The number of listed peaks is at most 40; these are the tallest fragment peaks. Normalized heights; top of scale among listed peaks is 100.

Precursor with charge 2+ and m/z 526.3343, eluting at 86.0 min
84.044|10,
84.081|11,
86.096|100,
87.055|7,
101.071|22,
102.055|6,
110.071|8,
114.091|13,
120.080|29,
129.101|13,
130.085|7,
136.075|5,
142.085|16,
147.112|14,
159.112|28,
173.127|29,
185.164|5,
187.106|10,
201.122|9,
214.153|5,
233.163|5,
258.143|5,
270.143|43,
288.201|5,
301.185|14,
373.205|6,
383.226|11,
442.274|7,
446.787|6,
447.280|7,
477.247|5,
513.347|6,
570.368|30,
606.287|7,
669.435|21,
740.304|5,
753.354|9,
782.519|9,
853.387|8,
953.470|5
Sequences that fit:
1. (ac)-VQLVGPLRK (near certain, 99%)
Chemical formula: C48H86N14O12
Monoisotopic mass: 1050.6550 Da
Species: Sparus aurata
Precursor neutral mass: 1050.654 Da
What each peak is: immonium Q-NH3 at 84.044; immonium K-NH3 at 84.081; immonium L/I at 86.096; immonium Q at 101.071; a1 at 114.091; y1-H2O at 129.101; y1-NH3 at 130.085; b1 at 142.085; y1 at 147.112; b2 at 270.143; b3 at 383.226; y8-NH3 2+ at 447.280; y4 at 513.347; y5 at 570.368; y6 at 669.435; y7 at 782.519

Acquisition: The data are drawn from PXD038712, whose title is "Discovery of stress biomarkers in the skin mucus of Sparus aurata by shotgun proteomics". This one is from Sparus aurata. Recorded for this sample: material: skin mucus; treatment: hypoxia. Protease used: trypsin. The mass spectrometer was Q Exactive.